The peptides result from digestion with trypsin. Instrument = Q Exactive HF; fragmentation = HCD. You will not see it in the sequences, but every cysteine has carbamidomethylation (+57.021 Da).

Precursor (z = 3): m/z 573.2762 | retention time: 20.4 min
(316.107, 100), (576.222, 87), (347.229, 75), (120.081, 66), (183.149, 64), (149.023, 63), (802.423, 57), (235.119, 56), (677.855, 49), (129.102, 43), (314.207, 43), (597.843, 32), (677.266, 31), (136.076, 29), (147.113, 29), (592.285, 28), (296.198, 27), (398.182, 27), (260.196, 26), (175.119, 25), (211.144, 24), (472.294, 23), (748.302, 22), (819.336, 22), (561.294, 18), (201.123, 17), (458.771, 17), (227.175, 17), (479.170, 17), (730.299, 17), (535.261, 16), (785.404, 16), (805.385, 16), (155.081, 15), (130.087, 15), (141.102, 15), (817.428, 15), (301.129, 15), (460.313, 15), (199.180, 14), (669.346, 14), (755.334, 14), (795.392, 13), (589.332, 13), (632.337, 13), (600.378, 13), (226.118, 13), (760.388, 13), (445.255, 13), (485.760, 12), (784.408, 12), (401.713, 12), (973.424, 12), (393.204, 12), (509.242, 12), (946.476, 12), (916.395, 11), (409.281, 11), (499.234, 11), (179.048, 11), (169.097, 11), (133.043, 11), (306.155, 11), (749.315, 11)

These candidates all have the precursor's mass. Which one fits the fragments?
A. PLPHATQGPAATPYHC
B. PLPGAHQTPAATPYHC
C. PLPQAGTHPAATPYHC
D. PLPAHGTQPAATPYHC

A (PLPHATQGPAATPYHC).

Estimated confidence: almost certain
Peaks accounted for: {"imm. C(cam)": 133.04, "imm. Y": 136.08, "y1": 179.05, "a2": 183.15, "b2": 211.14, "int. GPA": 226.12, "int. PHA": 306.16, "y2": 316.11, "b8-NH3(2+)": 393.20, "int. PYH": 398.18, "b8(2+)": 401.71, "b4": 445.26, "y3": 479.17, "b10(2+)": 485.76, "int. PHATQ": 535.26, "y4": 576.22, "int. PHATQG": 592.29, "y5": 677.27, "y6-H2O": 730.30, "y6": 748.30, "b8-H2O": 784.41, "b8": 802.42, "y7": 819.34, "y8": 916.40, "y9": 973.42}